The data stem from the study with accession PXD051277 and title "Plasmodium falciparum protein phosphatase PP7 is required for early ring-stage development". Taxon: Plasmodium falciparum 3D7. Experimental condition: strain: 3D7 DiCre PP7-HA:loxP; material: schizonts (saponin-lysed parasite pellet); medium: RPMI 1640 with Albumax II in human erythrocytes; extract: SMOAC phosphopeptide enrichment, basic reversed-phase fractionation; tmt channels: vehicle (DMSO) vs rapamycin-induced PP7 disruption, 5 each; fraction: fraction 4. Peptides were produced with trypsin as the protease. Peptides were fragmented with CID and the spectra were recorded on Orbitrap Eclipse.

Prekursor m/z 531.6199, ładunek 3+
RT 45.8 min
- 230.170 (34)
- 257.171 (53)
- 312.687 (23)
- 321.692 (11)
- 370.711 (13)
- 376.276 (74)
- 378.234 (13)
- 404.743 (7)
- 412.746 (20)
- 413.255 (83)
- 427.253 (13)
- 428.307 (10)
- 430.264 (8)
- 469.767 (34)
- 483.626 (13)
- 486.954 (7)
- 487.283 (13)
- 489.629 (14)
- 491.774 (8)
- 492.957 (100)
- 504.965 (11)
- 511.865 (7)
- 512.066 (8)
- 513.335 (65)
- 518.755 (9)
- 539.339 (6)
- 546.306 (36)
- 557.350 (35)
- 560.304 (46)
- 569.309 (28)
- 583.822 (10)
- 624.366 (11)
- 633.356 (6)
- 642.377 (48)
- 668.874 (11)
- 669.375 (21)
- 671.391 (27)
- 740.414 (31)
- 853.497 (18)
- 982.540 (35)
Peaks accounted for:
- y1 +K[+229.1629], 376.276
- y2 +H, 513.335
- y2^2, 257.171
- y3 +E, 642.377
- y3^2, 321.692
- y4^2 +I, 378.234
- y6^2 +NS[+79.9663], 518.755
- b2 +[+229.1629]-VV, 428.307
- b3 +E, 557.350
- b4 +N, 671.391
- y3-H2O, 624.366
- y3-H2O^2, 312.687
- y5-H3PO4^2, 412.746
- y6-H3PO4^2, 469.767
- y8-H3PO4^2, 583.822
- b3-H2O, 539.339
- b5-H3PO4, 740.414
- b6-H3PO4, 853.497
- b7-H3PO4, 982.540
- b8-H3PO4^2, 560.304
- intact tag, 230.170
Peptide call: [+229.1629]-VVENS[+79.9663]IEHK[+229.1629] - 99%
Modifications: a TMT 6/10/11-plex tag on the N-terminus, phosphorylation on S5 and a TMT 6/10/11-plex tag on K9; Chemical formula: C61[13C]8H116N15[15N]2O23P; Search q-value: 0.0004; Protein: Merozoite surface protein 1 (MSP1, Q8I0U8); Residues: 778-786; Neutral mass: 1591.838 Da; Order not shown by the fragments: V1-V2